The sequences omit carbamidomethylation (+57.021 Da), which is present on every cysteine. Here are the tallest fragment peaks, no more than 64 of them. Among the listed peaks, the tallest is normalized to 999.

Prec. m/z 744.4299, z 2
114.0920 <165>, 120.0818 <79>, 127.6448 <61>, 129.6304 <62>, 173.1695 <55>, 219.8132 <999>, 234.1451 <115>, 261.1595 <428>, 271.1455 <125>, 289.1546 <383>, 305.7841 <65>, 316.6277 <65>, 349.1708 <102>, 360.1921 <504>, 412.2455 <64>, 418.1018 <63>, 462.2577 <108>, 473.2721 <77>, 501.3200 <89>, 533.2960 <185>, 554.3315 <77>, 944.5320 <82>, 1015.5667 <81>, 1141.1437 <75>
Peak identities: {"234.15": "y2 +SK", "349.17": "y3 +D", "462.26": "y4 +I", "533.30": "y5 +A", "944.53": "y9", "1015.57": "y10 +A", "289.15": "b2 +[+42.0106]-VF", "360.19": "b3 +A", "473.27": "b4 +L", "271.15": "b2-H2O", "114.09": "a1", "261.16": "a2", "120.08": "imm F"}
Match: [+42.0106]-VFALAANLIAIDSK - probable
Modified residues: acetylation on the N-terminus
Molecular formula: C69H114N16O20
Calculated mass: 1486.8395 Da
Precursor mass error: +3.8 ppm
Share of listed intensity explained: 59%
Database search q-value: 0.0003
Source protein: Complement C3 (C3, Q2UVX4)
Measured neutral mass: 1486.845 Da
Residues whose order the peaks leave open: V1-F2, A6-I9, S13-K14

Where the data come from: The specimen is from Plasmodium falciparum 3D7. Recorded for this sample: material: asexual blood-stage parasites (saponin-isolated); genotype: PfCullin-2-cDDHA knock-in (HA-tagged); treatment: bait PfCullin-2-HA; extract: anti-HA immunoprecipitate. Protease for the digest: trypsin. MS instrument: Q Exactive HF | fragmentation: HCD.